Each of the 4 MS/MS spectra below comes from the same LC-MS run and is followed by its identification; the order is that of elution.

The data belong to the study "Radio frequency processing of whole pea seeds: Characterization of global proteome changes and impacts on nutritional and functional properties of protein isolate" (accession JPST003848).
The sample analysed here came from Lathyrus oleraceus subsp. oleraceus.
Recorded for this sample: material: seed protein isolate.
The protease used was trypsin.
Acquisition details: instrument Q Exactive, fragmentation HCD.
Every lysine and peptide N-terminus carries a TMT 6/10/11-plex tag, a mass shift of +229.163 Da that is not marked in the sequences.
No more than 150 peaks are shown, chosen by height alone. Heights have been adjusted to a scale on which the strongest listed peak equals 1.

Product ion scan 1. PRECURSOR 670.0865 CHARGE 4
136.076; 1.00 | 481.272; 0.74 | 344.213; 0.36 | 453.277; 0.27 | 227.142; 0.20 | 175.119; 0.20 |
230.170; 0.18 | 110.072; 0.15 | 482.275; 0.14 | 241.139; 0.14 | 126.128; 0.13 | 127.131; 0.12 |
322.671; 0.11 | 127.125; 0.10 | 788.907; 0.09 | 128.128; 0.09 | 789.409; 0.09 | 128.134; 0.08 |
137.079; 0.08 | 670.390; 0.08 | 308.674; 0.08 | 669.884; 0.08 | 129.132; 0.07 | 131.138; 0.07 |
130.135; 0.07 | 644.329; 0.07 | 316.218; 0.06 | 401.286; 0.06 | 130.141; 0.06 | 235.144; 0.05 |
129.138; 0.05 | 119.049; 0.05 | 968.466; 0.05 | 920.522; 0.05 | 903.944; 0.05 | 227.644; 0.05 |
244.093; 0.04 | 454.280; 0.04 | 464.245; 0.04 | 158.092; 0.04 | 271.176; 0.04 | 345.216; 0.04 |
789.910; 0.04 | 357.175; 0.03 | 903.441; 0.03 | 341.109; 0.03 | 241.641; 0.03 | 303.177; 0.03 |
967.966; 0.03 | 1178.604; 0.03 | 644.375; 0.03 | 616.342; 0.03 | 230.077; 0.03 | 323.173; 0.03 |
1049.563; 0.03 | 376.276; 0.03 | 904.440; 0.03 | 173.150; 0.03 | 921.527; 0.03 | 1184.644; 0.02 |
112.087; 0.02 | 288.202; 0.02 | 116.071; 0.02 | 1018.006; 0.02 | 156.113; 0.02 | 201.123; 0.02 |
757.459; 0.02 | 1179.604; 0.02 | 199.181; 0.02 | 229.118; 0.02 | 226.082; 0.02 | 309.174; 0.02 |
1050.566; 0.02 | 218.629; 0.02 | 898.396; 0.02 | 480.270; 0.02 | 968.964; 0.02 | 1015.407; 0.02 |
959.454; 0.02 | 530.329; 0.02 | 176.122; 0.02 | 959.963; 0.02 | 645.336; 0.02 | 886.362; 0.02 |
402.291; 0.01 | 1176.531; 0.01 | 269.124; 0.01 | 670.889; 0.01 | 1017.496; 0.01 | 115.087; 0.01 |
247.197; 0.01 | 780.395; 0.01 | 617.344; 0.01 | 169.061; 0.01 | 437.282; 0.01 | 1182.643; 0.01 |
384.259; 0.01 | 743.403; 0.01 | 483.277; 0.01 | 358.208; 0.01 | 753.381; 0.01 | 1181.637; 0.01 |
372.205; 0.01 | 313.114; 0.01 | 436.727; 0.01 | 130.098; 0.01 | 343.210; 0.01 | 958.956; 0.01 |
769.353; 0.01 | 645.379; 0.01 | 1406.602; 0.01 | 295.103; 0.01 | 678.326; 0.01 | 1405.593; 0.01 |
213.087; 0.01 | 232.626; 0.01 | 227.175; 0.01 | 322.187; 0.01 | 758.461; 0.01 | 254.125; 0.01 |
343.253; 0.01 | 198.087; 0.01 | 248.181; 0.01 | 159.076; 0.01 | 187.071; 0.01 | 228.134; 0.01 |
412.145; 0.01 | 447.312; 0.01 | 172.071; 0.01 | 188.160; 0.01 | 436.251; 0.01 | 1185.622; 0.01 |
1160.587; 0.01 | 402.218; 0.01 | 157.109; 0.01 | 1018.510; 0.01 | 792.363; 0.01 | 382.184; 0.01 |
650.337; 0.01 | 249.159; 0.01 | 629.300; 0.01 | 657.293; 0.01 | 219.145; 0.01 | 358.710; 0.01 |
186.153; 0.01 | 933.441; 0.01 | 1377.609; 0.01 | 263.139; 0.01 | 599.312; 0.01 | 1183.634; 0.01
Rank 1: NHYVEGGDAGNREEYINELIR
Estimated confidence: 99%
Chemical formula: C112[13C]4H178N33[15N]O39
Theoretical neutral mass: 2676.3095 Da
Error: +2.8 ppm
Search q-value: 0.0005
From protein: 60S ribosomal protein L7-4 (KIW84_013959, A0A9D5GYW1)
Identified fragments:
  175.119 y1
  288.202 y2
  401.286 y3
  530.329 y4
  644.375 y5
  757.459 y6
  920.522 y7
  1049.563 y8
  1178.604 y9
  753.381 y12^2
  788.907 y13^2
  903.441 y16^2
  967.966 y17^2
  344.213 b1
  481.272 b2
  241.139 b2^2
  644.329 b3
  322.671 b3^2
  743.403 b4
  372.205 b4^2
  436.727 b5^2
  157.109 y1-18
  158.092 y1-17
  271.176 y2-17
  384.259 y3-17
  1160.587 y9-18
  780.395 y13-17^2
  958.956 y17-18^2
  959.454 y17-17^2
  464.245 b2-17
  232.626 b2-17^2
  316.218 a1
  453.277 a2
  616.342 a3
  159.076 int. EG-28
  169.061 int. EG-18
  172.071 int. GN
  187.071 int. EG
  199.181 int. LI-28
  201.123 int. VE-28
  226.082 int. NE-18
  227.175 int. LI
  228.134 int. IN
  229.118 int. VE
  230.077 int. GGD
  235.144 int. YV-28
  244.093 int. NE
  263.139 int. YV
  357.175 int. INE
  110.072 imm H
  112.087 imm R-17
  136.076 imm Y
  230.170 tag ion
  126.128 tag reporter
  127.125 tag reporter
  127.131 tag reporter
  128.128 tag reporter
  128.134 tag reporter
  129.132 tag reporter
  129.138 tag reporter
  130.135 tag reporter
  130.141 tag reporter
  131.138 tag reporter
  137.079 imm Y isotope
  176.122 y1 isotope
  241.641 b2^2 isotope
  323.173 b3^2 isotope
  345.216 b1 isotope
  402.291 y3 isotope
  454.280 a2 isotope
  482.275 b2 isotope
  483.277 b2 2nd isotope
  617.344 a3 isotope
  645.336 b3 isotope
  645.379 y5 isotope
  758.461 y6 isotope
  789.409 y13^2 isotope
  789.910 y13^2 2nd isotope
  903.944 y16^2 isotope
  904.440 y16^2 2nd isotope
  921.527 y7 isotope
  959.963 y17-17^2 isotope
  968.466 y17^2 isotope
  968.964 y17^2 2nd isotope
  1050.566 y8 isotope
  1179.604 y9 isotope

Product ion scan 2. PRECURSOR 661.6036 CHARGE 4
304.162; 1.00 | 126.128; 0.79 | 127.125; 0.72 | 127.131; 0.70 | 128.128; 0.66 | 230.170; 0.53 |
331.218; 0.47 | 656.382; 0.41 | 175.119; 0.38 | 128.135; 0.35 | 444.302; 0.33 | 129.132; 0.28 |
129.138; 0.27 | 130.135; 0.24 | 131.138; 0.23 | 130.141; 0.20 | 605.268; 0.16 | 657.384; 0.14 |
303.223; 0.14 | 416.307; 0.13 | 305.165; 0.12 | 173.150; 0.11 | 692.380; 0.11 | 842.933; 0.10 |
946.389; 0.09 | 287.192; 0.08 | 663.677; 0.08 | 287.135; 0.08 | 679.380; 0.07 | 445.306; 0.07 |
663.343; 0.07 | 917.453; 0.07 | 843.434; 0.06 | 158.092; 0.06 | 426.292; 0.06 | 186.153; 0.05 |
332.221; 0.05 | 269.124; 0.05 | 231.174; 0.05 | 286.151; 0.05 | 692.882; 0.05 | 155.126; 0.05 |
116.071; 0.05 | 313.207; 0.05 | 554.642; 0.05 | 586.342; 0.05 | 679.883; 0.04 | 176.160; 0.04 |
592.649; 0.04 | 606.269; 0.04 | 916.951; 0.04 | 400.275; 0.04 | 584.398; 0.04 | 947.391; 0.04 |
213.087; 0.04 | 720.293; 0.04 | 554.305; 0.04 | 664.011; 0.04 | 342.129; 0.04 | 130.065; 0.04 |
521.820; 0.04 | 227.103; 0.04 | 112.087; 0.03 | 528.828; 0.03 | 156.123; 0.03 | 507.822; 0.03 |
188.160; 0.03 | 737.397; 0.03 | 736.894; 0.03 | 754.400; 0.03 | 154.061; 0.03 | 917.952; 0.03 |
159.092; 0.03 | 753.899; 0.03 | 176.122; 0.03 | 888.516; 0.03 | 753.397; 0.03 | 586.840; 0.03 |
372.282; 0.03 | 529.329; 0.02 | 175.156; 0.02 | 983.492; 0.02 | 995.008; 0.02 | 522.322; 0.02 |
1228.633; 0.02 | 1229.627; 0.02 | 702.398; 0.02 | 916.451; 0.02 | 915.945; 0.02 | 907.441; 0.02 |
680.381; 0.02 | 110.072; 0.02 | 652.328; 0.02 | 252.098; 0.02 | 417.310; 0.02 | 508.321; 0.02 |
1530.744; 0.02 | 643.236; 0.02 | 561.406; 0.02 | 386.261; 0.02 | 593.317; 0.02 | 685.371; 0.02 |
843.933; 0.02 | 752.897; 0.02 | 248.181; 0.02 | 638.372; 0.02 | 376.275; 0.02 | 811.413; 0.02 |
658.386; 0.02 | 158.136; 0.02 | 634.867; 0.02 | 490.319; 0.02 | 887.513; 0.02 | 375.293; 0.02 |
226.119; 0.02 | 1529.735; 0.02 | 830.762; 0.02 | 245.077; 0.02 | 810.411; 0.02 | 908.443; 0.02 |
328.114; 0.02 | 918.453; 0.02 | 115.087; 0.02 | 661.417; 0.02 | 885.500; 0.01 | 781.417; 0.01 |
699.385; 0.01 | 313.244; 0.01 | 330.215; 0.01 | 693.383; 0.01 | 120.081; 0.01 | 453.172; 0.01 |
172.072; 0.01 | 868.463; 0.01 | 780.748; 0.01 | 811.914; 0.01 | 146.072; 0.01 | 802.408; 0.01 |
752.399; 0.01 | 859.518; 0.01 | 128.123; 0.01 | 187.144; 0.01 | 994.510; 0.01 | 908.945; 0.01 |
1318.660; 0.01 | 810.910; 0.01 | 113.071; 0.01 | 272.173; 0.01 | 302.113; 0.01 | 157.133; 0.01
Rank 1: TIPDPDDKKPEDWDER
Estimated confidence: 99%
Chemical formula: C108[13C]12H186N25[15N]3O38
Theoretical neutral mass: 2642.3796 Da
Error: +2.1 ppm
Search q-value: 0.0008
Identified fragments:
  175.119 y1
  304.162 y2
  605.268 y4
  720.293 y5
  946.389 y7
  652.328 y8^2
  554.305 y9^3
  592.649 y10^3
  994.510 y12^2
  663.343 y12^3
  331.218 b1
  444.302 b2
  656.382 b4
  868.463 b6
  983.492 b7
  780.748 b14^3
  158.092 y1-17
  286.151 y2-18
  287.135 y2-17
  426.292 b2-18
  638.372 b4-18
  303.223 a1
  416.307 a2
  213.087 int. PD
  227.103 int. PE
  245.077 int. ED
  302.113 int. DW
  328.114 int. DPD
  342.129 int. PED
  643.236 int. PEDWD
  685.371 int. PDDK
  699.385 int. KPED
  112.087 imm R-17
  159.092 imm W
  230.170 tag ion
  126.128 tag reporter
  127.125 tag reporter
  127.131 tag reporter
  128.123 tag reporter
  128.128 tag reporter
  128.135 tag reporter
  129.132 tag reporter
  129.138 tag reporter
  130.135 tag reporter
  130.141 tag reporter
  131.138 tag reporter
  176.122 y1 isotope
  231.174 tag ion isotope
  305.165 y2 isotope
  332.221 b1 isotope
  417.310 a2 isotope
  445.306 b2 isotope
  554.642 y9^3 isotope
  606.269 y4 isotope
  657.384 b4 isotope
  658.386 b4 2nd isotope
  663.677 y12^3 isotope
  664.011 y12^3 2nd isotope
  947.391 y7 isotope
  995.008 y12^2 isotope

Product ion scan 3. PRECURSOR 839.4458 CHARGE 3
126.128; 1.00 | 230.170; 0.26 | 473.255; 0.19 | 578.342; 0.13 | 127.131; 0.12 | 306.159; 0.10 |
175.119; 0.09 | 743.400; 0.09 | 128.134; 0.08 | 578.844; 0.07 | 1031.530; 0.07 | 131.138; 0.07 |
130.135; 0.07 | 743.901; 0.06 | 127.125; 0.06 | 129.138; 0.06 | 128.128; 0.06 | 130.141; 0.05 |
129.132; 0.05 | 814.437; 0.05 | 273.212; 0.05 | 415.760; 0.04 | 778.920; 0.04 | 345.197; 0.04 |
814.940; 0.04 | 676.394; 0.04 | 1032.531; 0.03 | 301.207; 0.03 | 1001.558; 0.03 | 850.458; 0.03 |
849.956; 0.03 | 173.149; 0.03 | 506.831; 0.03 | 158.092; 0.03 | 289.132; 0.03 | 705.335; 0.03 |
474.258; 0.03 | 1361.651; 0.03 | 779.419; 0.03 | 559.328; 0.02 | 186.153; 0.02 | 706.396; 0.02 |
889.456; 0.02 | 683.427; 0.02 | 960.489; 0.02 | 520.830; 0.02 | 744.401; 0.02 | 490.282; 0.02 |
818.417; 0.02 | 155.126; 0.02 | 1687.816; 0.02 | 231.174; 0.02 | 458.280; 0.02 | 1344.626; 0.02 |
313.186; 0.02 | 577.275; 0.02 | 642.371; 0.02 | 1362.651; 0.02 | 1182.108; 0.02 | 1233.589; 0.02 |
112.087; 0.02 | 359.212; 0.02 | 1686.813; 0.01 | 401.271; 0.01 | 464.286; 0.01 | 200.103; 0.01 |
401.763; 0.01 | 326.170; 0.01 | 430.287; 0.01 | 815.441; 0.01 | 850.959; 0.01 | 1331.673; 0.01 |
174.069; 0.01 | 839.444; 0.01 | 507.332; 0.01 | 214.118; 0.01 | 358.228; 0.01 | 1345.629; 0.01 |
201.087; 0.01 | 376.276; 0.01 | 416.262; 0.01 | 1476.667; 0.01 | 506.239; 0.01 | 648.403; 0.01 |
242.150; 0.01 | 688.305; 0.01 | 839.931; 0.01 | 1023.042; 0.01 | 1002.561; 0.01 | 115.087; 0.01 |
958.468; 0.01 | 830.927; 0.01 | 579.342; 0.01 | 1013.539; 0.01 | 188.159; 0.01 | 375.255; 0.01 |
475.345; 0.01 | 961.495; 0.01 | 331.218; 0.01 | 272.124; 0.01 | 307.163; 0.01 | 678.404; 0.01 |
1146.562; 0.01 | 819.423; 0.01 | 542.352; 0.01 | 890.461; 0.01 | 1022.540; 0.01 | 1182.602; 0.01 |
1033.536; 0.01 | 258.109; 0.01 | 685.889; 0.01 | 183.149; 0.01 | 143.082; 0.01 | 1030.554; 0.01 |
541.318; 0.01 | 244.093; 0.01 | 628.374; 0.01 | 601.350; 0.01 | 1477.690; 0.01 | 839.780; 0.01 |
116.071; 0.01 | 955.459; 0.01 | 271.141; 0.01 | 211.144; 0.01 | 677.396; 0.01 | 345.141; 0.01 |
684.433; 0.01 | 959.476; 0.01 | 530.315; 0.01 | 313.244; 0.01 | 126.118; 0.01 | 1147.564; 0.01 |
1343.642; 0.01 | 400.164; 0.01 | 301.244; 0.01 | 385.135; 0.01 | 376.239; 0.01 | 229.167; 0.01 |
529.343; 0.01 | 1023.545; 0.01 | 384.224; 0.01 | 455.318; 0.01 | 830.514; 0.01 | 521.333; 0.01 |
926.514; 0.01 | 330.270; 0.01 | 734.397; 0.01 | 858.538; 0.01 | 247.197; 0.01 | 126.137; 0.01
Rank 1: AGDKPLDQSDAAAIQAAEMR
Estimated confidence: 99%
Chemical formula: C100[13C]8H180N28[15N]2O36S
Theoretical neutral mass: 2515.3106 Da
Error: +2.0 ppm
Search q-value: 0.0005
From protein: SMP domain-containing protein (KIW84_061671, A0A9D4W4V1)
Identified fragments:
  175.119 y1
  306.159 y2
  506.239 y4
  577.275 y5
  705.335 y6
  818.417 y7
  889.456 y8
  960.489 y9
  1031.530 y10
  1146.562 y11
  1233.589 y12
  1361.651 y13
  1476.667 y14
  1686.813 y16
  1022.540 y17^2
  301.207 b1
  358.228 b2
  473.255 b3
  830.514 b4
  415.760 b4^2
  464.286 b5^2
  520.830 b6^2
  578.342 b7^2
  642.371 b8^2
  685.889 b9^2
  743.400 b10^2
  778.920 b11^2
  814.437 b12^2
  849.956 b13^2
  158.092 y1-17
  289.132 y2-17
  688.305 y6-17
  1343.642 y13-18
  1344.626 y13-17
  734.397 b10-18^2
  273.212 a1
  839.444 prec^3
  115.087 int. AA-28
  143.082 int. AA
  183.149 int. PL-28
  200.103 int. QA
  201.087 int. AE
  211.144 int. PL
  214.118 int. AAA
  242.150 int. IQ
  244.093 int. DQ
  258.109 int. DAA
  271.141 int. QAA
  272.124 int. AAE
  313.186 int. AIQ
  326.170 int. PLD
  345.141 int. SDAA
  384.224 int. AAIQ
  455.318 int. KP
  530.315 int. GDK
  683.427 int. DKPL
  112.087 imm R-17
  230.170 tag ion
  126.118 tag reporter
  126.128 tag reporter
  127.125 tag reporter
  127.131 tag reporter
  128.128 tag reporter
  128.134 tag reporter
  129.132 tag reporter
  129.138 tag reporter
  130.135 tag reporter
  130.141 tag reporter
  131.138 tag reporter
  231.174 tag ion isotope
  307.163 y2 isotope
  416.262 b4^2 isotope
  474.258 b3 isotope
  521.333 b6^2 isotope
  578.844 b7^2 isotope
  579.342 b7^2 2nd isotope
  684.433 int. DKPL isotope
  743.901 b10^2 isotope
  744.401 b10^2 2nd isotope
  779.419 b11^2 isotope
  814.940 b12^2 isotope
  815.441 b12^2 2nd isotope
  819.423 y7 isotope
  839.780 prec^3 isotope
  850.458 b13^2 isotope
  850.959 b13^2 2nd isotope
  890.461 y8 isotope
  961.495 y9 isotope
  1023.042 y17^2 isotope
  1023.545 y17^2 2nd isotope
  1032.531 y10 isotope
  1033.536 y10 2nd isotope
  1147.564 y11 isotope
  1345.629 y13-17 isotope
  1362.651 y13 isotope
  1687.816 y16 isotope

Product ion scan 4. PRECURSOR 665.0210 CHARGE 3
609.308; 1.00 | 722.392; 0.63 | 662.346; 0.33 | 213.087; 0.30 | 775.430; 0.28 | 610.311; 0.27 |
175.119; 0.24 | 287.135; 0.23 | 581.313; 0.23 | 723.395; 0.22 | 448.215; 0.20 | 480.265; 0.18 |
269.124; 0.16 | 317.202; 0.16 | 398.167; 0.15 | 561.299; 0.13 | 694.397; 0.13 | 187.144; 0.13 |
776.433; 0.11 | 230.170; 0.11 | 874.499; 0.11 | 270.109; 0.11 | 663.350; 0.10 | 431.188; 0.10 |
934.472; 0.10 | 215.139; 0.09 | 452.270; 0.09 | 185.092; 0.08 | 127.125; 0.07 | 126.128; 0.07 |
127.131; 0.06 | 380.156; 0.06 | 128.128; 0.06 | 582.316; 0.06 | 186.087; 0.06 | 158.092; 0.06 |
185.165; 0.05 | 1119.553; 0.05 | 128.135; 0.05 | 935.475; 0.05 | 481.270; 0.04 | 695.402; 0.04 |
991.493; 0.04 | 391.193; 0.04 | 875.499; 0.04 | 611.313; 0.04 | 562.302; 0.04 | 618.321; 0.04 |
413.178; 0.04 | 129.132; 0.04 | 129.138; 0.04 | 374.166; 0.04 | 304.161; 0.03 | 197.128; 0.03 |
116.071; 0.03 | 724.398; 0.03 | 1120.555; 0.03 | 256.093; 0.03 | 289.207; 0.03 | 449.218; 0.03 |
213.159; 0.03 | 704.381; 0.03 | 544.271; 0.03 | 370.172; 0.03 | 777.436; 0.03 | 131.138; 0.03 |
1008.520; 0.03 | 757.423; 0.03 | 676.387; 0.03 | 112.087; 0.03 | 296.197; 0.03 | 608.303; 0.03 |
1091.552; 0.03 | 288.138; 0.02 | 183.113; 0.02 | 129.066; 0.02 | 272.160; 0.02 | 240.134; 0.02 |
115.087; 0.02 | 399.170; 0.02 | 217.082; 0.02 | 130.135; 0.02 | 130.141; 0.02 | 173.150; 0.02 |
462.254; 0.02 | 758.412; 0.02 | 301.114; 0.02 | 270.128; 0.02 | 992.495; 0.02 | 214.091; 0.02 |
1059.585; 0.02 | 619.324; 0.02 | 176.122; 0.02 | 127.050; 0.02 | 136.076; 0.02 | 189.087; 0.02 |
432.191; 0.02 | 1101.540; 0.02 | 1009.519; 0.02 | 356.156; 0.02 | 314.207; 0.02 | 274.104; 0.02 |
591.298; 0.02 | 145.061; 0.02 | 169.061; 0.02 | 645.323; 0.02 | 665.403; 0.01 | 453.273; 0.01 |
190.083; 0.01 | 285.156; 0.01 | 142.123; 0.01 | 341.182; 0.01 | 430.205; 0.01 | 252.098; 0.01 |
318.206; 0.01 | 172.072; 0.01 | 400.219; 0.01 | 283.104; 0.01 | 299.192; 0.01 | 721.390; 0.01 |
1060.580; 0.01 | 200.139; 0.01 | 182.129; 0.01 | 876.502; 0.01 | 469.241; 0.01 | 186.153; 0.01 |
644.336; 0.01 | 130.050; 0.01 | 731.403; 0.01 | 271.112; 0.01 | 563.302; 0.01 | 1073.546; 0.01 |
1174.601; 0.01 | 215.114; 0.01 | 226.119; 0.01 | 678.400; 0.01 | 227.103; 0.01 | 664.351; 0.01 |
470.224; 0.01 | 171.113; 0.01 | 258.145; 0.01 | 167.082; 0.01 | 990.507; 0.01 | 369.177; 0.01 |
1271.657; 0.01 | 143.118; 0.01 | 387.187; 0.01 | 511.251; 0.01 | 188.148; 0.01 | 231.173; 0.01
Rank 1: SYELPDGQVITIGSER
Estimated confidence: 99%
Chemical formula: C84[13C]4H142N21[15N]O30
Theoretical neutral mass: 1992.0367 Da
Error: +2.3 ppm
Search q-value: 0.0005
From protein: Actin (KIW84_015779, A0A9D5BRJ8)
Identified fragments:
  175.119 y1
  304.161 y2
  391.193 y3
  448.215 y4
  561.299 y5
  662.346 y6
  775.430 y7
  874.499 y8
  1059.585 y10
  1174.601 y11
  1271.657 y12
  317.202 b1
  480.265 b2
  609.308 b3
  722.392 b4
  934.472 b6
  991.493 b7
  1119.553 b8
  158.092 y1-17
  287.135 y2-17
  374.166 y3-17
  430.205 y4-18
  431.188 y4-17
  544.271 y5-17
  644.336 y6-18
  645.323 y6-17
  757.423 y7-18
  462.254 b2-18
  591.298 b3-18
  704.381 b4-18
  1101.540 b8-18
  289.207 a1
  452.270 a2
  581.313 a3
  694.397 a4
  1091.552 a8
  127.050 int. GS-18
  143.118 int. IG-28
  145.061 int. GS
  171.113 int. IG
  185.092 int. PD-28
  185.165 int. VI-28
  186.087 int. GQ
  187.144 int. IT-28
  189.087 int. SE-28
  197.128 int. IT-18
  213.087 int. PD
  213.159 int. VI
  215.139 int. IT
  217.082 int. SE
  240.134 int. IGS-18
  256.093 int. GSE-18
  258.145 int. IGS
  270.109 int. PDG
  272.160 int. TIG
  274.104 int. GSE
  285.156 int. GQV
  296.197 int. VIT-18
  301.114 int. DGQ
  314.207 int. VIT
  387.187 int. IGSE
  398.167 int. PDGQ
  112.087 imm R-17
  136.076 imm Y
  230.170 tag ion
  126.128 tag reporter
  127.125 tag reporter
  127.131 tag reporter
  128.128 tag reporter
  128.135 tag reporter
  129.132 tag reporter
  129.138 tag reporter
  130.135 tag reporter
  130.141 tag reporter
  131.138 tag reporter
  176.122 y1 isotope
  188.148 int. IT-28 isotope
  214.091 int. PD isotope
  231.173 tag ion isotope
  271.112 int. PDG isotope
  288.138 y2-17 isotope
  318.206 b1 isotope
  399.170 int. PDGQ isotope
  432.191 y4-17 isotope
  449.218 y4 isotope
  453.273 a2 isotope
  481.270 b2 isotope
  562.302 y5 isotope
  563.302 y5 2nd isotope
  582.316 a3 isotope
  610.311 b3 isotope
  611.313 b3 2nd isotope
  663.350 y6 isotope
  664.351 y6 2nd isotope
  695.402 a4 isotope
  723.395 b4 isotope
  724.398 b4 2nd isotope
  776.433 y7 isotope
  777.436 y7 2nd isotope
  875.499 y8 isotope
  876.502 y8 2nd isotope
  935.475 b6 isotope
  992.495 b7 isotope
  1060.580 y10 isotope
  1120.555 b8 isotope